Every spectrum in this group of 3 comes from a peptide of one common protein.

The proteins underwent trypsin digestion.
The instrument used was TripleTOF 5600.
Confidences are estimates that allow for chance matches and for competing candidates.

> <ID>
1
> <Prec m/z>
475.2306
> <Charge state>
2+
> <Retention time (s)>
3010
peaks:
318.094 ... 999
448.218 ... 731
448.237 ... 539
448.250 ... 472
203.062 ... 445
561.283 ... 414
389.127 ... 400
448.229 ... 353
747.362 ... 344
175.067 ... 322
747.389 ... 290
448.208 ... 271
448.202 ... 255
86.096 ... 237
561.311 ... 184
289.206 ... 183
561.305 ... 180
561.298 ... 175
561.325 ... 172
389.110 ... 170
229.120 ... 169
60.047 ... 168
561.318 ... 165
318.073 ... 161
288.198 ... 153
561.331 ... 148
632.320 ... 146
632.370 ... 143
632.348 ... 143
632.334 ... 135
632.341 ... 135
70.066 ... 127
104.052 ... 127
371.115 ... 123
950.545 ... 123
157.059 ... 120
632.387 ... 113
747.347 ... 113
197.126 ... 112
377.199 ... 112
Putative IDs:
- SDDAIAMAR [99%]
Assigned peaks: 377.199 (y3) | 448.237 (y4) | 561.318 (y5) | 632.348 (y6) | 747.389 (y7) | 203.062 (b2) | 318.094 (b3) | 389.127 (b4) | 229.120 (y2-NH3) | 371.115 (b4-H2O) | 60.047 (a1) | 175.067 (a2) | 86.096 (imm L/I) | 104.052 (imm M)

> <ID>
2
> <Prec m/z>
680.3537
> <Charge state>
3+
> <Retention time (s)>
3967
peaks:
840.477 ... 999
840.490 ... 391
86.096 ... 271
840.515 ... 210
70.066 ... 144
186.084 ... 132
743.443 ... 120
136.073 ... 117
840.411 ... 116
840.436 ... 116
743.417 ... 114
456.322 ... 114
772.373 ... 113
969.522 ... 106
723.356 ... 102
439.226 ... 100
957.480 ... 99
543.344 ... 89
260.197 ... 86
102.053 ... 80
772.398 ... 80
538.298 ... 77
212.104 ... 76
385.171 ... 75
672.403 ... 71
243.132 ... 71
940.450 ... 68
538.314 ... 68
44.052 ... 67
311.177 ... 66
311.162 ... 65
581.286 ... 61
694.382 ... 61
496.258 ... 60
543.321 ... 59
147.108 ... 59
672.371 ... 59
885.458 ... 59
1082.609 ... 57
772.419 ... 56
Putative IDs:
- ANPNVQVYALEPAESPVLK [99%]
Assigned peaks: 147.108 (y1) | 260.197 (y2) | 456.322 (y4) | 543.344 (y5) | 672.403 (y6) | 743.417 (y7) | 840.477 (y8) | 969.522 (y9) | 1082.609 (y10) | 772.419 (y14 2+) | 186.084 (b2) | 496.258 (b5) | 723.356 (b7) | 957.480 (b9) | 940.450 (b9-NH3) | 212.104 (int(NP)) | 243.132 (int(LE)) | 385.171 (int(PAES)) | 439.226 (int(PNVQ)) | 538.298 (int(PNVQV)) | 581.286 (int(PAESPV)) | 70.066 (imm P) | 86.096 (imm L/I) | 102.053 (imm E) | 136.073 (imm Y)

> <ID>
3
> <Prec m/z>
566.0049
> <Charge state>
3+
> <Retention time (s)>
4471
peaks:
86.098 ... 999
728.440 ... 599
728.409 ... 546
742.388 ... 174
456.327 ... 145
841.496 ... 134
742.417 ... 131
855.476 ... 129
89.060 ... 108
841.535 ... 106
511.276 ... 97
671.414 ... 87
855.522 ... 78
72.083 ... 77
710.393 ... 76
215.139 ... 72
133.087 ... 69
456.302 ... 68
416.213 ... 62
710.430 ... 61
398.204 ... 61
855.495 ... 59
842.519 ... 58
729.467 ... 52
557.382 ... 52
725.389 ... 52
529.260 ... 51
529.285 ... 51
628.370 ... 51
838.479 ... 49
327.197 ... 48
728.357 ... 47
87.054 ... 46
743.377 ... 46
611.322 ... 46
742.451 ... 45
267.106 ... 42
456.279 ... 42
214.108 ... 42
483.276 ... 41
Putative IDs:
- ITNSIVNLIGNTPIVK [99%]
Assigned peaks: 456.327 (y4) | 557.382 (y5) | 671.414 (y6) | 728.440 (y7) | 841.496 (y8) | 215.139 (b2) | 416.213 (b4) | 529.285 (b5) | 628.370 (b6) | 742.417 (b7) | 855.495 (b8) | 327.197 (y6-H2O 2+) | 710.430 (y7-H2O) | 398.204 (b4-H2O) | 511.276 (b5-H2O) | 611.322 (b6-NH3) | 725.389 (b7-NH3) | 838.479 (b8-NH3) | 72.083 (imm V) | 86.098 (imm L/I) | 87.054 (imm N)

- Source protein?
  Cysteine synthase (Lreu_1792, A5VMF7, Limosilactobacillus reuteri).

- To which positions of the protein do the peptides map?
  ITNSIVNLIGNTPIVK (4-19), ANPNVQVYALEPAESPVLK (194-212), SDDAIAMAR (246-254).

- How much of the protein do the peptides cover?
  44 of 307 residues; coverage 14%.